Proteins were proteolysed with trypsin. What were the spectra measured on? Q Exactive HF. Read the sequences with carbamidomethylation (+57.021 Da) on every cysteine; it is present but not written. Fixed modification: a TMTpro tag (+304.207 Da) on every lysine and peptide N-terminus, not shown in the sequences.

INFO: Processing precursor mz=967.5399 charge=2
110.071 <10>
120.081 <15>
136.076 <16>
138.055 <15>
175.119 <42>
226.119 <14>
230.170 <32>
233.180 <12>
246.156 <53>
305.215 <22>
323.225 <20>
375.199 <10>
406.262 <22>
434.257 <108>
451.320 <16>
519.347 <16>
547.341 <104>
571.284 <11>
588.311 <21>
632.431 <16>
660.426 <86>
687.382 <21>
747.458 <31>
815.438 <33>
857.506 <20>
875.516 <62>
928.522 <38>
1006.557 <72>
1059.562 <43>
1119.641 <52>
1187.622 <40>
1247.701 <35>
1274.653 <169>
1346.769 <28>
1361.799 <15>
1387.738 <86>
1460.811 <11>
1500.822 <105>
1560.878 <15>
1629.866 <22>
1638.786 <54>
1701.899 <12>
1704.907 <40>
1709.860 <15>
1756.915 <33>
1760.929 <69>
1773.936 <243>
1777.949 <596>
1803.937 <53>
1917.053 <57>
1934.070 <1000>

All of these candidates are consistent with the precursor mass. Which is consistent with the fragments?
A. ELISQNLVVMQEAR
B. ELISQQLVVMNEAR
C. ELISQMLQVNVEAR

C.

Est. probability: 0.99
Peak identities:
1934.070: prec
1274.653: y(11)
434.257: b(1)
1500.822: y(13)
547.341: b(2)
660.426: b(3)
1387.738: y(12)
1006.557: b(6)
875.516: b(5)
246.156: y(2)
1119.641: b(7)
1059.562: y(9)
175.119: y(1)
1187.622: y(10)
928.522: y(8)
1247.701: b(8)
815.438: y(7)
747.458: b(4)
1346.769: b(9)
406.262: a(1)
305.215: whole tag
687.382: y(6)
588.311: y(5)
857.506: b(5)-H2O
632.431: a(3)
519.347: a(2)
571.284: y(5)-NH3
1460.811: b(10)
375.199: y(3)